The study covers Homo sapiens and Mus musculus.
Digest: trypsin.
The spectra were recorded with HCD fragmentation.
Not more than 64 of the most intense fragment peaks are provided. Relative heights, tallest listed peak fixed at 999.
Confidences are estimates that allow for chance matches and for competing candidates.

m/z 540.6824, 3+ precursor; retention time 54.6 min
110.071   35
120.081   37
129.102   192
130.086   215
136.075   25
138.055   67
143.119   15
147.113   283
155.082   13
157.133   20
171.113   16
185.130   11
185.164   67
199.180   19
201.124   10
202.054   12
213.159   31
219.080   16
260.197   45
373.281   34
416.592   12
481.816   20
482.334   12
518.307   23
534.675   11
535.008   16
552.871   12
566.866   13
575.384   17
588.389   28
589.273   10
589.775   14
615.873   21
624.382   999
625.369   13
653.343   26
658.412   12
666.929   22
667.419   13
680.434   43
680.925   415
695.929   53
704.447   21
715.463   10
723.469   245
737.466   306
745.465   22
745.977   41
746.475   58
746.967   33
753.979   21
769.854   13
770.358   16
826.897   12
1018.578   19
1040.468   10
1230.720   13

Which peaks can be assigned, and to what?
129.10 y1-H2O | 130.09 y1-NH3 | 143.12 GI-CO internal | 147.11 y1 | 171.11 GI internal | 185.16 a2 | 213.16 b2 | 260.20 y2 | 373.28 y3 | 481.82 b8++ | 534.68 p-H2O+++ | 535.01 p-NH3+++ | 566.87 b10++ | 615.87 b11-NH3++ | 624.38 b11++ | 658.41 y6 | 680.93 b12++ | 695.93 y12-NH3++ | 704.45 y12++ | 737.47 b13++ | 745.47 y13-NH3++ | 753.98 y13++ | 1230.72 b11-NH3

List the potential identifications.
LVLRIPNRGIDLLK 99%

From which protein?
Matrin-3 (MATR3, P43243, Homo sapiens), residues 575 to 588; the same sequence is also encoded elsewhere (other genes: 2).

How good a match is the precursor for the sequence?
We calculate m/z 540.6822, so the error is +0.4 ppm.